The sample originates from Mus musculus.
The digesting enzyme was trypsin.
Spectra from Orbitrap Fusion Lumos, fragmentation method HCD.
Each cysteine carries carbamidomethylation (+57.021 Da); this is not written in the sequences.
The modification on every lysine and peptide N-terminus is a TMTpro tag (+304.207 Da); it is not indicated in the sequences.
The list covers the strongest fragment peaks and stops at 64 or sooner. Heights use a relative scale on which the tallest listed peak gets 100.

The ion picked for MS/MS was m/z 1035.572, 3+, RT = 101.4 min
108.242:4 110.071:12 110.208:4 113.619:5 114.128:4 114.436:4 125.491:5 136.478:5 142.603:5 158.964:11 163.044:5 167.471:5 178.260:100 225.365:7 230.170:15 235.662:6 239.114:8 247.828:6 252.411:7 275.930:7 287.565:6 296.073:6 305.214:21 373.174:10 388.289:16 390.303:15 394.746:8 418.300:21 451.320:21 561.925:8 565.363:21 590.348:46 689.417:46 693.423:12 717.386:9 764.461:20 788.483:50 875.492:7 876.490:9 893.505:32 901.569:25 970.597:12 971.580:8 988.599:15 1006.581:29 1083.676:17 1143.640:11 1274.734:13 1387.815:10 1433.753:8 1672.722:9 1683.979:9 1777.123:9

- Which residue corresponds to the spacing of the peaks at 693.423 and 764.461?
  The distance between the peaks is 71.038, which fits the residue mass of alanine (A), 71.037.

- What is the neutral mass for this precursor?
  Evaluating 3 × (m/z − 1.00728) gives 3103.694 Da.

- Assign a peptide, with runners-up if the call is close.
  IGDVVLSIDGISAQGMTHLEAQNK [99%]

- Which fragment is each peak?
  {"H immonium": 110.071, "int. TH": 239.114, "cleaved tag": 305.214, "int. SIDG": 373.174, "a1": 390.303, "b1": 418.300, "y1": 451.320, "y2": 565.363, "b3": 590.348, "b4": 689.417, "y3": 693.423, "y4": 764.461, "b5": 788.483, "y5-H2O": 875.492, "y5": 893.505, "b6": 901.569, "b7-H2O": 970.597, "b7": 988.599, "y6": 1006.581, "b8-H2O": 1083.676, "y7": 1143.640}

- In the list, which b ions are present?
  b1, b3, b4, b5, b6 and b7.

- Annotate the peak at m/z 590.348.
  m/z 590.348 corresponds to b3, i.e. the first 3 residues (IGD), charge 1+.

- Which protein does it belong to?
  PDZ and LIM domain protein 5 (Pdlim5, Q8CI51), residues 46 to 69.

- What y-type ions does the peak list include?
  y1, y2, y3, y4, y5, y6 and y7.